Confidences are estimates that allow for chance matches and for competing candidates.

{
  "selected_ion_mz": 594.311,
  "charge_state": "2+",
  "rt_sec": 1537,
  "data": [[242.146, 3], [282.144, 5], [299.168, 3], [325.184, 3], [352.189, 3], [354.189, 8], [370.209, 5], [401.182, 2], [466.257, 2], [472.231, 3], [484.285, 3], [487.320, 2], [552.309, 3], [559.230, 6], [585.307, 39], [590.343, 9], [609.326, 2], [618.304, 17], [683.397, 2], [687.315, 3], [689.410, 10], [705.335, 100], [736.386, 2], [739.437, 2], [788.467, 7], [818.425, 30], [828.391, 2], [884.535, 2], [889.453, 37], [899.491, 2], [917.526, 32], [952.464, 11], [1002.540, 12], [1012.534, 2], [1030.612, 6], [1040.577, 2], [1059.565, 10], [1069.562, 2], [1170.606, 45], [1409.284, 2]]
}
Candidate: QGLAISGLDDAK
Confidence in the match: 0.99
Also possible: none
Chemical formula: C50H86N14O19
Share of listed intensity explained: 65%
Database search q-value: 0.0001
Protein: Uncharacterized protein (PDIGIT_LOCUS1575, A0A9W4U549)
Location: 961-972
Order not fixed by the main ion series: G7-K12
Peak labels: 242.146 int. GLA, 282.144 b3-NH3, 299.168 b3, 352.189 b4-H2O, 370.209 b4, 466.257 b5-NH3, 552.309 b6-H2O, 585.307 prec-H2O++, 609.326 b7-H2O, 618.304 y6, 687.315 y7-H2O, 705.335 y7, 818.425 y8, 889.453 y9, 952.464 b10-H2O, 1002.540 y10, 1059.565 y11

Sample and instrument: Organism of origin: Periconia digitata. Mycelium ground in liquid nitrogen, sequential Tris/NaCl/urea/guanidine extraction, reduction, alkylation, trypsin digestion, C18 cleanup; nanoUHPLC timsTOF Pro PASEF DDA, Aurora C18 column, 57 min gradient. Recorded for this sample: strain: Y3 (CNCM I-4278); material: mycelium. The peptides come from proteins digested with trypsin. Measurements were performed with timsTOF Pro as the instrument.